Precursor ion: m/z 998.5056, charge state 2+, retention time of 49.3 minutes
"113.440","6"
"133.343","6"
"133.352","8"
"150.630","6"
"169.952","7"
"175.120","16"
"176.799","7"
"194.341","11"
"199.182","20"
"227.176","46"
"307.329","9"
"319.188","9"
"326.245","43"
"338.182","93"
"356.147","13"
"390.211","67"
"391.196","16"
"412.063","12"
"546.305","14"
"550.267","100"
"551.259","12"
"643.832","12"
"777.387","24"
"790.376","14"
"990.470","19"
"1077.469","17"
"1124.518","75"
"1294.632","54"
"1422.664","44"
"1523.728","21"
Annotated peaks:
175.12  y1+
199.18  a2+
227.18  b2+
326.25  b3+
338.18  y2+
550.27  y4+
790.38  y7-NH3+
1124.52  y10+
1294.63  y12+
1422.66  y14+
1523.73  y15+
Shortlist:
1. LLVM[Oxidation]TGAGISTESGIPDYR (0.99)
Mods: oxidation on M4
Molecular formula: C86H142N22O30S
Calculated mass: 1994.9983 Da
Error: -0.8 ppm
Bonds covered: 9 of 18
Species: Homo sapiens
Precursor neutral mass: 1994.997 Da

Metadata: Biological source: Homo sapiens. Digest: trypsin. Fragmentation was done with HCD.